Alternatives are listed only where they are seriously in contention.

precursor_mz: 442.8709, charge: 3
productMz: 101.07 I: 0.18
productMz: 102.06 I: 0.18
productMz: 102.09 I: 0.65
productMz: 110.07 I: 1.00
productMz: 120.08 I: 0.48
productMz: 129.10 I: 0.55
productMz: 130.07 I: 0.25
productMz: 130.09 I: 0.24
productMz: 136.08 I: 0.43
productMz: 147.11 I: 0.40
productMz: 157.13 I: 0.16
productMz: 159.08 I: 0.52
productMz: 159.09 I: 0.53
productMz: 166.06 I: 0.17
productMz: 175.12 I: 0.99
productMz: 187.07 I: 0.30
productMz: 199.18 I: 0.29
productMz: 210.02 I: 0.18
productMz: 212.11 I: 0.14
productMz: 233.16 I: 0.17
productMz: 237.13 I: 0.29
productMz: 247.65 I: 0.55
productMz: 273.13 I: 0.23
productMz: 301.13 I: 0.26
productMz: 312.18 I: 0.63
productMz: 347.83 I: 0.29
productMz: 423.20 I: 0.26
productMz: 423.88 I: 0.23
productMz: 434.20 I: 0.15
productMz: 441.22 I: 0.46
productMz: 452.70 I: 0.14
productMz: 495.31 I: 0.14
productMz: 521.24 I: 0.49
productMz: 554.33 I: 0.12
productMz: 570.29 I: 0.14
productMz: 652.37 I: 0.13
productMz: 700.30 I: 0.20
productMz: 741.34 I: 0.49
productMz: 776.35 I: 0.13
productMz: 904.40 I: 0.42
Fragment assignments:
y1: 175.12
y2: 312.18
y3: 441.22
y6: 741.34
y7: 904.40
y7++: 452.70
y8++: 521.24
y8+++: 347.83
b2: 187.07
b4: 423.20
y3-H2O++: 212.11
a2: 159.08
VH internal: 237.13
HY-CO internal: 273.13
HY internal: 301.13
imm E: 102.06
imm H: 110.07
imm Y: 136.08
imm W: 159.09
First choice: DAVHYGGWEHR
Reliability: high
Bonds covered: 7 of 10
Taxon: Mus musculus
Measured neutral mass: 1325.591 Da
Stretches of unproven order: D1-A2, G6-W8

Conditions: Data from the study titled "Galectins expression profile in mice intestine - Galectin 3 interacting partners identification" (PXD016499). Origin (species): Mus musculus. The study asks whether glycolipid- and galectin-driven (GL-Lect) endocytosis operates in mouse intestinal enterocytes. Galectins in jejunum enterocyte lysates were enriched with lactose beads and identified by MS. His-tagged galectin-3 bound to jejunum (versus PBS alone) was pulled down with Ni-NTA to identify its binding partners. Jejunum enterocyte lysates (Triton X-100/NP40); lactose-agarose pull-down with on-bead trypsin/LysC digestion, or Gal3-His Ni-NTA pull-down, SDS-PAGE band, in-gel digestion, StageTip desalting; nanoLC-MS/MS on Q Exactive HF-X or Orbitrap Fusion. Experimental condition: strain: C57BL/6; material: jejunum enterocytes. The proteins were cleaved with trypsin. Fragmented by HCD.